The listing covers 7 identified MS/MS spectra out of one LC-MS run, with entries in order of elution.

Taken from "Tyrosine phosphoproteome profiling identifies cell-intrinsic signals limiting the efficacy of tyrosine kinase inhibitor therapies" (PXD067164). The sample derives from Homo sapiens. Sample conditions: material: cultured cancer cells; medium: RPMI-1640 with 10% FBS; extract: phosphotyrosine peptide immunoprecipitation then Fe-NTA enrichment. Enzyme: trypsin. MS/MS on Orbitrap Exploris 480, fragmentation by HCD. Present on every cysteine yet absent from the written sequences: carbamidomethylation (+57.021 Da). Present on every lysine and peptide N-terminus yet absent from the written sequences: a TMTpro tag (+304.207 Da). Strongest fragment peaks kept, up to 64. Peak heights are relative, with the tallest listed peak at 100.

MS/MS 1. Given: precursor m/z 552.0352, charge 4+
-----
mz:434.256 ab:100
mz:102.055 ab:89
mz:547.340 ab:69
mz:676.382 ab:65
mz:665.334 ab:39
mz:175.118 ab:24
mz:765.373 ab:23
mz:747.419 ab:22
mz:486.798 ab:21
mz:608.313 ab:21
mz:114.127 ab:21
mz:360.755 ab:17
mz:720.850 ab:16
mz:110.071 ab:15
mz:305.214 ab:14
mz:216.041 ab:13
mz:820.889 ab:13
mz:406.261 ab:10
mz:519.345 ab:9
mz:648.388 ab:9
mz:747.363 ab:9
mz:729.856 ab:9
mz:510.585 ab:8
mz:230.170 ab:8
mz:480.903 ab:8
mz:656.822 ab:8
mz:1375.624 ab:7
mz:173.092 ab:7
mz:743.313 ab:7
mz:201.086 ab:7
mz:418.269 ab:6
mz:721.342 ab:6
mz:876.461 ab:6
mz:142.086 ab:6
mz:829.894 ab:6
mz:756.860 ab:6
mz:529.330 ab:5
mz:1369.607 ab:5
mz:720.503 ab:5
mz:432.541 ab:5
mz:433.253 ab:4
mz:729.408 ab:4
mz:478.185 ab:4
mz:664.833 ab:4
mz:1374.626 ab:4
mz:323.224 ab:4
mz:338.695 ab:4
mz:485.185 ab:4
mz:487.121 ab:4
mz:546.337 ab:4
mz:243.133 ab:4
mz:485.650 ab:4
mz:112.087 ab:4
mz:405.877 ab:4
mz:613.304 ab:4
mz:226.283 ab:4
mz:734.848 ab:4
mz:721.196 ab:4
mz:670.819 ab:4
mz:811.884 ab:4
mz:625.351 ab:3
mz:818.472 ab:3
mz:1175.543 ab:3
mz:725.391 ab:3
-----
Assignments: y1+ = 175.118, y3+ = 720.503, y3++ = 360.755, y4++ = 418.269, y5++ = 486.798, y6++ = 608.313, y6+++ = 405.877, y7++ = 665.334, y8++ = 729.856, y9++ = 765.373, y9+++ = 510.585, y10++ = 829.894, b1+ = 434.256, b2+ = 547.340, b3+ = 676.382, b4+ = 747.419, b5+ = 876.461, b9++ = 743.313, y7-NH3++ = 656.822, y8-H2O++ = 720.850, y8-NH3++ = 721.342, y9-NH3++ = 756.860, y10-H2O++ = 820.889, b2-H2O+ = 529.330, b4-H2O+ = 729.408, a1+ = 406.261, a2+ = 519.345, a3+ = 648.388, int. EA-CO = 173.092, int. EA = 201.086, int. LE = 243.133, int. ENY[Phospho] = 487.121, immonium E = 102.055, immonium H = 110.071, immonium R-NH3 = 112.087, immonium Y(ph) = 216.041, intact tag = 305.214
Leading candidate: ELEAENY[Phospho]HDIKR, probability 0.99

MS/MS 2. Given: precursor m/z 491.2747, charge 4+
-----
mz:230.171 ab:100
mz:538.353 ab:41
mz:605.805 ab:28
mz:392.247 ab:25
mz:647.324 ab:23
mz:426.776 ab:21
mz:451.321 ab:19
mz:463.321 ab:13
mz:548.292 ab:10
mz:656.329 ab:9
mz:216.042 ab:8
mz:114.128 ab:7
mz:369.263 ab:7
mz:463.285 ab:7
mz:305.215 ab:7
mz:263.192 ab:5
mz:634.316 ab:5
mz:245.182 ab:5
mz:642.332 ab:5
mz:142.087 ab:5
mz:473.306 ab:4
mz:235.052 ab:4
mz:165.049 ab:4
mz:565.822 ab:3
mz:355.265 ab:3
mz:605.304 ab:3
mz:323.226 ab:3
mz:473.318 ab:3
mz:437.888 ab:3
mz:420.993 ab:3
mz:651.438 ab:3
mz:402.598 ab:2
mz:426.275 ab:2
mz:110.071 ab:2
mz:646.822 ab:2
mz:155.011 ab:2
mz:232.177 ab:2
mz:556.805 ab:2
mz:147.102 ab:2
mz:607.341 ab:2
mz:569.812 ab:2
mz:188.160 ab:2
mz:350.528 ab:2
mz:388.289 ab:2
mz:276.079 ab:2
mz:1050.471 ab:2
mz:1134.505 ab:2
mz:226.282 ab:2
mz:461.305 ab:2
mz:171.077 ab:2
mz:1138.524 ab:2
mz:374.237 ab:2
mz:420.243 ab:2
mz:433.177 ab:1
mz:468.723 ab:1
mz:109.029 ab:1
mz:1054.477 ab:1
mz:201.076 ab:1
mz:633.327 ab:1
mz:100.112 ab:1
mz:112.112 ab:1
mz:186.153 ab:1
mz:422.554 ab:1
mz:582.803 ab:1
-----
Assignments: y1+ = 451.321, y2+ = 538.353, y3+ = 651.438, b1++ = 369.263, b2++ = 426.776, b3++ = 548.292, b4++ = 605.805, b5++ = 656.329, b5-H2O++ = 647.324, immonium Y(ph) = 216.042, intact tag = 305.215
Leading candidate: KDY[Phospho]DTLSK, probability 0.99

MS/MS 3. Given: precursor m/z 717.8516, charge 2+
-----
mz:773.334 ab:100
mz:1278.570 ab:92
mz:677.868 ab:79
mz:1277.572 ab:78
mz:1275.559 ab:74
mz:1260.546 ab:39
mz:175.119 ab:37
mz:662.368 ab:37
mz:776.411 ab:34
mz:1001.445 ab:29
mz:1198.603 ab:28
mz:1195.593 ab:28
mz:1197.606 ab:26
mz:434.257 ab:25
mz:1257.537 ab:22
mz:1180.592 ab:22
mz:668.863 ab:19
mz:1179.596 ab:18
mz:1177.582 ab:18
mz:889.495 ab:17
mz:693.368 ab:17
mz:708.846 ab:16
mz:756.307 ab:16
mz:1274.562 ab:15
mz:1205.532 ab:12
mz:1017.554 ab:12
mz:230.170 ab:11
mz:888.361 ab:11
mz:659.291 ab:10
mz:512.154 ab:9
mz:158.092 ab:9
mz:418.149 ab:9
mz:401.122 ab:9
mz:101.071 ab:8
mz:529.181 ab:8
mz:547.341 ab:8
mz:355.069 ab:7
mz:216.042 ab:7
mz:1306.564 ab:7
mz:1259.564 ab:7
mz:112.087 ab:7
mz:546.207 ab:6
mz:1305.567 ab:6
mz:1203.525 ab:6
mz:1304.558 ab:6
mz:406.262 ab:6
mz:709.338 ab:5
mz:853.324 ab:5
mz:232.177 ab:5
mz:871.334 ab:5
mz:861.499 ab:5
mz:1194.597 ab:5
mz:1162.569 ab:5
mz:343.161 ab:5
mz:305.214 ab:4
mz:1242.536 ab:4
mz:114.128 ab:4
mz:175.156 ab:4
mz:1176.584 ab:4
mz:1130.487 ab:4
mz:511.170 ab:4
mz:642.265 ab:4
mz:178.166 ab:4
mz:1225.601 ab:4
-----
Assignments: y1+ = 175.119, y2+ = 418.149, y3+ = 546.207, y4+ = 659.291, y5+ = 773.334, y6+ = 888.361, y7+ = 1001.445, b1+ = 434.257, b2+ = 547.341, b3+ = 662.368, b4+ = 776.411, b5+ = 889.495, b6+ = 1017.554, y1-NH3+ = 158.092, y2-NH3+ = 401.122, y3-NH3+ = 529.181, y4-NH3+ = 642.265, y5-NH3+ = 756.307, y6-NH3+ = 871.334, a1+ = 406.262, a5+ = 861.499, precursor-H3PO4++ = 668.863, precursor-H2O++ = 708.846, precursor-NH3++ = 709.338, int. LDN = 343.161, immonium Q = 101.071, immonium R-NH3 = 112.087, immonium Y(ph) = 216.042, intact tag = 305.214
Leading candidate: ELDNLQY[Phospho]R, probability 0.99

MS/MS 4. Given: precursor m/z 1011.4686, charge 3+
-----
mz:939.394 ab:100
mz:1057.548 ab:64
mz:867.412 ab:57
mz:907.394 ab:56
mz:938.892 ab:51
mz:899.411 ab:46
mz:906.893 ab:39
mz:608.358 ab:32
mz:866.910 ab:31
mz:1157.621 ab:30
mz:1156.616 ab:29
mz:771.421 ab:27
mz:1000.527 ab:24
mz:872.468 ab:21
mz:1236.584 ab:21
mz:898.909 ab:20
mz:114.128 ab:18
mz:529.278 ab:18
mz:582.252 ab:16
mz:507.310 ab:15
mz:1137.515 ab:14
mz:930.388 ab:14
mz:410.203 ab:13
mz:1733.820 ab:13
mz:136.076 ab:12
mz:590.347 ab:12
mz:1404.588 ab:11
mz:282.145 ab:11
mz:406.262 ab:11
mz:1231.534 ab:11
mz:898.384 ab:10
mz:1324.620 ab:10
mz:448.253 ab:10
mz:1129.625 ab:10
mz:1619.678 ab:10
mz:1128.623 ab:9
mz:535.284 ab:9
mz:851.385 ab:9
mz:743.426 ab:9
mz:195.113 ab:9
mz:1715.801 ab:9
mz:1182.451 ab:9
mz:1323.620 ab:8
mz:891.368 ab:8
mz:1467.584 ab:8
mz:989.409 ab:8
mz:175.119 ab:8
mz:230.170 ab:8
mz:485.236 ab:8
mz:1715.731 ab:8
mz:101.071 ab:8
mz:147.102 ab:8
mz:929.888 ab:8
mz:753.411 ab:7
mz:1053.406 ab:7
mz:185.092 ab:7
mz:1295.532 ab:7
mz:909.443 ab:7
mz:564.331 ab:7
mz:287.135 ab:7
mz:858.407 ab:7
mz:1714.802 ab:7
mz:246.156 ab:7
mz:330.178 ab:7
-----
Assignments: y1+ = 175.119, y2+ = 246.156, y4+ = 448.253, y5+ = 535.284, y8+ = 1053.406, y9+ = 1182.451, y10+ = 1295.532, y12+ = 1467.584, y16++ = 938.892, b1+ = 406.262, b2+ = 507.310, b3+ = 608.358, b4+ = 771.421, b5+ = 872.468, b6+ = 1000.527, b7+ = 1057.548, b8+ = 1156.616, y3-NH3+ = 330.178, y8-CH4SO+ = 989.409, y10-CH4SO+ = 1231.534, y15-CH4SO+ = 1715.731, y16-CH4SO++ = 906.893, y16-H2O++ = 929.888, b3-H2O+ = 590.347, b4-H2O+ = 753.411, a4+ = 743.426, a8+ = 1128.623, int. PPS = 282.145, int. TQG = 287.135, int. PPSQ = 410.203, int. PPSQGD = 582.252, immonium Q = 101.071, immonium Y = 136.076, y16-CH4SO++ isotope = 907.394, y16-H2O++ isotope = 930.388, y16++ isotope = 939.394, a8+ isotope = 1129.625, b8+ isotope = 1157.621
Leading candidate: TTTYTQGVPPSQGDLEY[Phospho]QM[Oxidation]STTAR, probability 0.99

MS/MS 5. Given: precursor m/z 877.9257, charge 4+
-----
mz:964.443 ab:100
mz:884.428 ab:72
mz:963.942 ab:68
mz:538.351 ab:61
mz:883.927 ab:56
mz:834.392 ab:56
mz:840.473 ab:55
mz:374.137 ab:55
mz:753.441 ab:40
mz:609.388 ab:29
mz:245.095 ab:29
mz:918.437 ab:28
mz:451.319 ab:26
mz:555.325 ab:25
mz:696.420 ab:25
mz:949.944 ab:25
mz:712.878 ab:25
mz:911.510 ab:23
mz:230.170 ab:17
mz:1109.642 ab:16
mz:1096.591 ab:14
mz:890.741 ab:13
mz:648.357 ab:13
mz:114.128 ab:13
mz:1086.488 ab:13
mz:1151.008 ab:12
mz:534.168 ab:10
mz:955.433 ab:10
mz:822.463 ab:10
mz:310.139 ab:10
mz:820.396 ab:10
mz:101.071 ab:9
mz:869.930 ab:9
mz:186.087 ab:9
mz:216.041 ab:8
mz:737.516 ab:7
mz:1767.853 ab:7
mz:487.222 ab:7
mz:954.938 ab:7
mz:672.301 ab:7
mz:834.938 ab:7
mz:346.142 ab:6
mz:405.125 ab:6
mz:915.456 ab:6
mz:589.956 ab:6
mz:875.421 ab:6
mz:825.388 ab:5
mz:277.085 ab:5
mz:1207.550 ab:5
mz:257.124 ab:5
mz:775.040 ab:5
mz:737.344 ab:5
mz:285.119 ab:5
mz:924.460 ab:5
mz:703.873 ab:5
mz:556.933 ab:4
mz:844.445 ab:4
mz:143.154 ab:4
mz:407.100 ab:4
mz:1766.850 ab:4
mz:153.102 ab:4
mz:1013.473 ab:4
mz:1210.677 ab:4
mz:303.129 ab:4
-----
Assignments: y1+ = 451.319, y2+ = 538.351, y3+ = 609.388, y4+ = 696.420, y5+ = 753.441, y6+ = 840.473, y7+ = 911.510, y9+ = 1096.591, b1+ = 737.516, b4+ = 1109.642, b4++ = 555.325, b6++ = 648.357, b7++ = 712.878, b8++ = 834.392, b9+ = 1766.850, b9++ = 883.927, b10++ = 963.942, y6-H2O+ = 822.463, b7-H2O++ = 703.873, b8-H2O++ = 825.388, b9-NH3++ = 875.421, b10-H2O++ = 954.938, b10-NH3++ = 955.433, int. GQ = 186.087, int. PM[Oxidation] = 245.095, int. GQA = 257.124, int. M[Oxidation]E = 277.085, int. ASGS = 303.129, int. PM[Oxidation]E = 374.137, int. CPM[Oxidation] = 405.125, int. PM[Oxidation]EL = 487.222, int. CPM[Oxidation]E = 534.168, int. PM[Oxidation]ELGQ = 672.301, immonium Q = 101.071, immonium Y(ph) = 216.041, b9++ isotope = 884.428, b10++ isotope = 964.443, b9+ isotope = 1767.853
Leading candidate: KQEDGEEY[Phospho]VCPM[Oxidation]ELGQASGSASK, probability 0.99

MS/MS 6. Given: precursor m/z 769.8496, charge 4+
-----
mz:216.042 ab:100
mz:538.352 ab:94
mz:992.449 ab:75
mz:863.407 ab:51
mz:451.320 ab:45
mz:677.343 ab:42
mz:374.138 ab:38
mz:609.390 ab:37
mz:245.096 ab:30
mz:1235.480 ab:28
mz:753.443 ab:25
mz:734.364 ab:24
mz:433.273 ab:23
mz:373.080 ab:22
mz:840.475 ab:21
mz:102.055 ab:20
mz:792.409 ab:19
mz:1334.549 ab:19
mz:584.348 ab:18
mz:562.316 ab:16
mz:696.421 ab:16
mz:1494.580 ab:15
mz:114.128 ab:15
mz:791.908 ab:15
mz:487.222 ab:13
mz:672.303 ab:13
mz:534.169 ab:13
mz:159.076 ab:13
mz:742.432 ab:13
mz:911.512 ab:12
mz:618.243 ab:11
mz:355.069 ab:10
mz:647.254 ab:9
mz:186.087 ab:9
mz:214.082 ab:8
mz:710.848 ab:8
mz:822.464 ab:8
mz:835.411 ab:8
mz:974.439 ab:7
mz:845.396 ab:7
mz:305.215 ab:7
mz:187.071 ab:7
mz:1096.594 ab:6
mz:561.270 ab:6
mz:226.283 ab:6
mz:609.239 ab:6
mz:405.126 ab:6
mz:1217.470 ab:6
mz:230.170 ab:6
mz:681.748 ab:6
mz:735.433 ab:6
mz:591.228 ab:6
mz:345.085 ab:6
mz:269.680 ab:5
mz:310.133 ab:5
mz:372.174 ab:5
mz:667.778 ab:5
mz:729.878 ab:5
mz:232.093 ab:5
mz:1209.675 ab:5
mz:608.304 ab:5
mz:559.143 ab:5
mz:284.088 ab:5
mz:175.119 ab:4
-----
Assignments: y1+ = 451.320, y2+ = 538.352, y2++ = 269.680, y3+ = 609.390, y4+ = 696.421, y5+ = 753.443, y6+ = 840.475, y7+ = 911.512, y9+ = 1096.594, y10+ = 1209.675, y13++ = 791.908, b1+ = 433.273, b2+ = 562.316, b3+ = 677.343, b4+ = 734.364, b5+ = 863.407, b6+ = 992.449, b7+ = 1235.480, b8+ = 1334.549, b9+ = 1494.580, y5-H2O+ = 735.433, y6-H2O+ = 822.464, b5-H2O+ = 845.396, b6-H2O+ = 974.439, b7-H2O+ = 1217.470, a5+ = 835.411, int. AS = 159.076, int. GQ = 186.087, int. GE = 187.071, int. SGS-H2O = 214.082, int. SGS = 232.093, int. PM[Oxidation] = 245.096, int. EY[Phospho]-CO = 345.085, int. EY[Phospho]-H2O = 355.069, int. EY[Phospho] = 373.080, int. PM[Oxidation]E = 374.138, int. CPM[Oxidation] = 405.126, int. PM[Oxidation]EL = 487.222, int. CPM[Oxidation]E = 534.169, int. GEEY[Phospho] = 559.143, int. PM[Oxidation]ELGQ = 672.303, immonium E = 102.055, immonium Y(ph) = 216.042, intact tag = 305.215, y13++ isotope = 792.409
Leading candidate: QEDGEEY[Phospho]VCPM[Oxidation]ELGQASGSASK, probability 0.99

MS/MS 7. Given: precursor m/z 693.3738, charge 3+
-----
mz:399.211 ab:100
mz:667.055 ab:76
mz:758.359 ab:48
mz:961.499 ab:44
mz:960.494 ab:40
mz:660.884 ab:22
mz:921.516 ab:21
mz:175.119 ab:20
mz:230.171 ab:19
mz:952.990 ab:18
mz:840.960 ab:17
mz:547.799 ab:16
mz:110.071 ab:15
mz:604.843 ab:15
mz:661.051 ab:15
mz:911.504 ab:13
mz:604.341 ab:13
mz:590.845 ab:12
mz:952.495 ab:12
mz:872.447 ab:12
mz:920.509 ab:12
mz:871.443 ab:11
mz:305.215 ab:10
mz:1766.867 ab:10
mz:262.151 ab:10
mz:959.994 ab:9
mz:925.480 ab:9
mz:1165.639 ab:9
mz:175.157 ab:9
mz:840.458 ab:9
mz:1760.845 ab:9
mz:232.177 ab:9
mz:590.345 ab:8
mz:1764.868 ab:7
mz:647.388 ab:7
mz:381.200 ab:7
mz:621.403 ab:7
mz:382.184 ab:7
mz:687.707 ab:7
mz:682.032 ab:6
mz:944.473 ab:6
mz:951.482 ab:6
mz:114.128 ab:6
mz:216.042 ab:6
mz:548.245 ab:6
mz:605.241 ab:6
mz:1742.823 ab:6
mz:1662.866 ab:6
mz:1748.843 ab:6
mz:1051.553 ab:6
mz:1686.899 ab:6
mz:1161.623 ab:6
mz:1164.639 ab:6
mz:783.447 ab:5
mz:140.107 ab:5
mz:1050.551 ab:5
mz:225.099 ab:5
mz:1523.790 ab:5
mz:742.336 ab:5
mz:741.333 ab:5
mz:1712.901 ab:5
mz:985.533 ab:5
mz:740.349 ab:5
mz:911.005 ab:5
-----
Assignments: y1+ = 175.119, y2+ = 262.151, y3+ = 399.211, y6+ = 758.359, y7+ = 871.443, b1+ = 548.245, b3++ = 547.799, b4++ = 604.341, b5++ = 660.884, b8++ = 840.458, b10++ = 952.495, y3-H2O+ = 381.200, y3-NH3+ = 382.184, y6-H2O+ = 740.349, y6-NH3+ = 741.333, precursor-NH3+++ = 687.707, immonium H = 110.071, immonium Y(ph) = 216.042, intact tag = 305.215, b4++ isotope = 604.843, b8++ isotope = 840.960, y7+ isotope = 872.447, b10++ isotope = 952.990
Leading candidate: Y[Phospho]KNILPFDHSR, probability 0.99